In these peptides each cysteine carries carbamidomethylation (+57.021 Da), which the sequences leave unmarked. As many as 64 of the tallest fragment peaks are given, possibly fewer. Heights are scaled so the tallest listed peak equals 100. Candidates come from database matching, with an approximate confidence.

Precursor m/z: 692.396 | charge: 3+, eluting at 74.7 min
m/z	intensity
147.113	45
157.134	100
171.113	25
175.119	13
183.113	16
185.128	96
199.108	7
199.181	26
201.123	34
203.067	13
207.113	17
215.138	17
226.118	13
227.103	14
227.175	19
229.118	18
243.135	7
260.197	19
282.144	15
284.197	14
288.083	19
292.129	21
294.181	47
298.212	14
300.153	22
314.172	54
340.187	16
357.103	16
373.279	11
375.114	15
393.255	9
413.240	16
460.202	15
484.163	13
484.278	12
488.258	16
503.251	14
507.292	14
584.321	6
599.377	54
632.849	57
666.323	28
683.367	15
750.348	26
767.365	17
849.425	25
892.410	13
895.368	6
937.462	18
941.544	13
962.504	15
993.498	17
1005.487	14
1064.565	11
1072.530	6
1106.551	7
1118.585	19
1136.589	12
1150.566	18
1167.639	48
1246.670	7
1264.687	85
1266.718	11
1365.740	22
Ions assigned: y1 +K (147.113) | y2 +L (260.197) | y3 +L (373.279) | y5 +PE (599.377) | y8 +ARD (941.544) | y10 +PE (1167.639) | y10(2+) (584.321) | y11 +P (1264.687) | y11(2+) (632.849) | y12 +T (1365.740) | y12(2+) (683.367) | b2 +AL (185.128) | b3 +E (314.172) | b4 +V (413.240) | b5 +A (484.278) | y11-H2O (1246.670) | a2 (157.134) | internal VA (171.113) | internal TP (199.108) | internal II-CO (199.181) | internal EV-CO (201.123) | internal IT (215.138) | internal PE (227.103) | internal II (227.175) | internal EV (229.118) | internal LE (243.135) | internal EVA-H2O (282.144) | internal VAI (284.197) | internal AII (298.212) | internal EVA (300.153) | internal PEL (340.187) | internal PPEARD (666.323)
Proposed sequence: ALEVAIITPPEARDPELLK
Reliability: very strong, 99%
Runners-up: none found
Calculated monoisotopic mass: 2074.1674 Da | Intensity explained: 65% | Backbone bonds with an ion: 12 of 18 | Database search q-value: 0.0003 | Neutral mass: 2074.166 Da | Residues whose order the peaks leave open: A1-L2, P10-E11, A12-D14, P15-E16

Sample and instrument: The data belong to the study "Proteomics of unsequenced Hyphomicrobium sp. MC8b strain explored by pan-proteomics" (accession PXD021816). The sample originates from Hyphomicrobium sp. MC8b. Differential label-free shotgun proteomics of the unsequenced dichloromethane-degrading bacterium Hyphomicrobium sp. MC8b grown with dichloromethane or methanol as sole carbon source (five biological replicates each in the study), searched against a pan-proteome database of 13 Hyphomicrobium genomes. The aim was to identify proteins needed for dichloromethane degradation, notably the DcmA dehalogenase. Sample conditions: strain: MC8b; material: cells; medium: mineral minimal medium; time: exponential phase; genome: PRJEB40967. Digestion: trypsin. Acquisition instrument: Q Exactive HF.